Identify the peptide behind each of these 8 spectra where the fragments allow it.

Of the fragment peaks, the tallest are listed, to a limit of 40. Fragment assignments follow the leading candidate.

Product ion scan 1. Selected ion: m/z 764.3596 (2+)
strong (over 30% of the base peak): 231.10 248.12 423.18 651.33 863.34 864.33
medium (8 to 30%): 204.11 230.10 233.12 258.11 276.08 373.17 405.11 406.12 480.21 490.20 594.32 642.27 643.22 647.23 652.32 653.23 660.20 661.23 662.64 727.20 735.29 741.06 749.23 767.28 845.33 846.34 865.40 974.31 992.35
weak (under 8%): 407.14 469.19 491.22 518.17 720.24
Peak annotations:
- y2, 204.11
- a2, 248.12
- b2-H2O, 258.11
- b2, 276.08
- b3-H2O, 405.11
- b3, 423.18
- y4, 480.21
- b4-H2O, 518.17
- y5, 594.32
- b5-H2O, 647.23
- y6, 651.33
- y6 isotope, 652.32
- y8-H2O, 845.33
- y8, 863.34
- y8 isotope, 864.33
- y9, 992.35
Putative peptide: QFFIEPN[Deamidated]GNFEGK
Estimated confidence: 0.90
Other candidates: nothing close
Calculated monoisotopic mass: 1526.7042 Da
Backbone bonds with an ion: 8 of 12

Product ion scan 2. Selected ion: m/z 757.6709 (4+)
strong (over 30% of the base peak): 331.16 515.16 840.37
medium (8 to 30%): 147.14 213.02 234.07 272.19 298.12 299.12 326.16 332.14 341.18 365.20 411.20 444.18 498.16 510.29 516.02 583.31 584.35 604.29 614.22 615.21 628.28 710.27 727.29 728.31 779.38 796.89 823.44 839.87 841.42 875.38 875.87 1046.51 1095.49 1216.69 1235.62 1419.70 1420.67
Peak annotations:
- y1, 147.14
- y2, 234.07
- y3, 331.16
- y4, 444.18
- b5-NH3, 498.16
- b5, 515.16
- b5 isotope, 516.02
- y11(2+), 604.29
- b6, 614.22
- b6 isotope, 615.21
- b7, 727.29
- y15(2+), 796.89
- b8-NH3, 823.44
- y16(2+), 839.87
- b8, 840.37
- y17(2+), 875.38
- y20(2+), 1046.51
- y13 or b14-NH3, 1419.70
Putative peptide: VDDANVIIPDILASN[Deamidated]GVIHVIDSVIIPSK
Estimated confidence: 0.85
Other candidates: nothing close
Calculated monoisotopic mass: 3026.6540 Da
Backbone bonds with an ion: 13 of 28

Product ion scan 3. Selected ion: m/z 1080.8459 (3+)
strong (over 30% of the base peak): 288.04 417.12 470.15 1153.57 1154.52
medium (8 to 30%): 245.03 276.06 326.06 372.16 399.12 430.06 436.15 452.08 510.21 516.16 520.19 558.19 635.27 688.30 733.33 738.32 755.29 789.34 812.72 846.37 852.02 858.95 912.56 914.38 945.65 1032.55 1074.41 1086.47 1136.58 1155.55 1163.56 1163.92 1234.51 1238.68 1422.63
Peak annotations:
- b3, 288.04
- b4-H2O, 399.12
- b4, 417.12
- b5, 516.16
- y4, 520.19
- b7, 688.30
- y6, 733.33
- y7, 846.37
- y22(3+), 852.02
- y18(2+), 1074.41
- y10-NH3, 1136.58
- y10, 1153.57
- y10 isotope, 1154.52
Putative peptide: DGDEVN[Deamidated]GFTASWVM[Oxidation]QASFKPPLIVNC[Carbamidomethyl]VNK
Estimated confidence: 0.70
Other candidates: DGDEVNGFTASWVM[Oxidation]QASFKPPLIVN[Deamidated]C[Carbamidomethyl]VNK - 0.10
These differ only in where the modification sits.

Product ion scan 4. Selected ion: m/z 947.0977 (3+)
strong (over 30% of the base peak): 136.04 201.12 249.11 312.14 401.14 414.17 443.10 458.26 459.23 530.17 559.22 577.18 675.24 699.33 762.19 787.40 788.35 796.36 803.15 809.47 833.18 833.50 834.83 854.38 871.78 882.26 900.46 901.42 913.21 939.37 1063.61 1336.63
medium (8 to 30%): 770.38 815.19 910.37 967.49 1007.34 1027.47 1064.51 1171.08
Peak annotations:
- immonium Y, 136.04
- a2, 201.12
- b4, 401.14
- y4, 458.26
- y4 isotope, 459.23
- y5, 559.22
- y7-NH3, 770.38
- y7, 787.40
- y16(2+), 834.83
- y8, 900.46
- b8-NH3, 910.37
- y9, 1063.61
- y12, 1336.63
Putative peptide: VEGDSYYIEDTGSSN[Deamidated]GTYINNTPLTK
Estimated confidence: 0.75
Other candidates: VEGDSYYIEDTGSSNGTYINN[Deamidated]TPLTK - 0.10; VEGDSYYIEDTGSSNGTYIN[Deamidated]NTPLTK - 0.05

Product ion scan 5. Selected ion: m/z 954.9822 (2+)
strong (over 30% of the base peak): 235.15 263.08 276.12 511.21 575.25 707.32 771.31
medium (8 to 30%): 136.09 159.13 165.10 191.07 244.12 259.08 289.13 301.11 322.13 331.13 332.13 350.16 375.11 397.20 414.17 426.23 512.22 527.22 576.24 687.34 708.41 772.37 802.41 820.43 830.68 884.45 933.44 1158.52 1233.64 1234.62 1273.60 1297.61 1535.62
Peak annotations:
- immonium W, 159.13
- a2, 235.15
- y2, 244.12
- b2, 263.08
- y3, 331.13
- b3, 426.23
- y5, 575.25
- y5 isotope, 576.24
- y7, 771.31
- y7 isotope, 772.37
- y8, 884.45
- y12, 1297.61
Putative peptide: YVYWN[Deamidated]GQLLPVPM[Oxidation]SPK
Estimated confidence: 0.85
Other candidates: YVYWNGQ[Deamidated]LLPVPM[Oxidation]SPK - 0.05
Calculated monoisotopic mass: 1907.9492 Da
Backbone bonds with an ion: 8 of 15

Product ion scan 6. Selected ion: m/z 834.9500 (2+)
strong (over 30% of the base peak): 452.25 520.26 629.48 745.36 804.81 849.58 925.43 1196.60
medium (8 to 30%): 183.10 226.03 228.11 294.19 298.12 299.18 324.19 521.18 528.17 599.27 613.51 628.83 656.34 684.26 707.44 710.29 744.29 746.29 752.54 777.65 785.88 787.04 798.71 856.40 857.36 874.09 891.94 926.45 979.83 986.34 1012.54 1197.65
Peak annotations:
- b2, 228.11
- y6, 656.34
- b8, 744.29
- y9, 925.43
- y9 isotope, 926.45
- y10, 1012.54
Putative peptide: QVATGSLSPGDIASPLR
Estimated confidence: 0.60
Other candidates: nothing close

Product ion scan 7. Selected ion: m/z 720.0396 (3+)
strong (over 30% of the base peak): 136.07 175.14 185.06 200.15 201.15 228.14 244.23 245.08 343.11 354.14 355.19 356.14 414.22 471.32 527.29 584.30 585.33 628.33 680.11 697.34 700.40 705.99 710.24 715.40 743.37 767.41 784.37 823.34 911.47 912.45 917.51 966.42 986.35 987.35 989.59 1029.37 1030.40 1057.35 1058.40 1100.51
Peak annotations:
- immonium Y, 136.07
- a2, 200.15
- b2, 228.14
- y2, 244.23
- y3-H2O, 354.14
- y4, 471.32
- y5, 584.30
- y5 isotope, 585.33
- y6, 697.34
- b6, 710.24
- b7, 823.34
- y8, 917.51
- y17(2+), 966.42
- b8, 986.35
- b9, 1057.35
- b9 isotope, 1058.40
Putative peptide: NLTEDDLYAIAGYILVQPK and a sodium ion in place of a proton (+21.982 Da), position not fixed by the fragments
Estimated confidence: 0.90
Other candidates: nothing close

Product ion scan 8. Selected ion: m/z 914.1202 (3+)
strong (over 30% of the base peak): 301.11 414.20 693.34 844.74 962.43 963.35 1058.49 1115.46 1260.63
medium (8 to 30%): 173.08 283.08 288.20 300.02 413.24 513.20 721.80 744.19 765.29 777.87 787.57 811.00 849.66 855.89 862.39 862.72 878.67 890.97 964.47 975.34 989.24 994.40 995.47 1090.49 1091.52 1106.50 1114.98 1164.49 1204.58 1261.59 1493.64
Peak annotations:
- b2, 173.08
- b3-H2O, 283.08
- y2, 288.20
- b3, 301.11
- b4, 414.20
- b5, 513.20
- y5, 693.34
- y15(2+), 862.39
- y8, 962.43
- y8 isotope, 963.35
- y17(2+), 994.40
- y19(2+), 1058.49
- y9, 1090.49
- y20(2+), 1114.98
- y21(2+), 1164.49
- y11, 1260.63
- y11 isotope, 1261.59
Putative peptide: N[Deamidated]GQIVIGATYTETMGLKPGDEFEIR
Estimated confidence: 0.85
Other candidates: nothing close
Calculated monoisotopic mass: 2739.3425 Da
Backbone bonds with an ion: 12 of 24

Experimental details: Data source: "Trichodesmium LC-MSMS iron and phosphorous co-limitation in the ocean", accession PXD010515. The biological source of the sample is Trichodesmium erythraeum IMS101. Sample details: strain: IMS101. Digestion protease: trypsin. The instrument used was Orbitrap Fusion. Fragment masses are of low resolution, good to about 0.5 m/z.